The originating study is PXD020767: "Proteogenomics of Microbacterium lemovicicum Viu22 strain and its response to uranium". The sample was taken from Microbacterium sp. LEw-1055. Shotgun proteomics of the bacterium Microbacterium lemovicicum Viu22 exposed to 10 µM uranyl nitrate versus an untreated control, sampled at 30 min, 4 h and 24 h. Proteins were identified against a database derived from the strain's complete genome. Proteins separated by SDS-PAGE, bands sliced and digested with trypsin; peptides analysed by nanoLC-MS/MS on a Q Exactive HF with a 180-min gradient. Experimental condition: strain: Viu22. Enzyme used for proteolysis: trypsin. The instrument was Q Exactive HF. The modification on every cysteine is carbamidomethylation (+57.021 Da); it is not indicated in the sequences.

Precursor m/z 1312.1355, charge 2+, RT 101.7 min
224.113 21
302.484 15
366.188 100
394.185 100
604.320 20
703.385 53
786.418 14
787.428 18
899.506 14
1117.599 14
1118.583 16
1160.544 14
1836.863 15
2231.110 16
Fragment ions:
y8 787.428
b4 394.185
b6 +PL 604.320
b7 +V 703.385
b11 1117.599
b18 1836.863
b8-H2O 786.418
b9-H2O 899.506
a4 366.188
Sequence: AANHPLVTLAETMDEGADKAAELANA, probability 0.60
Precursor neutral mass: 2622.256 Da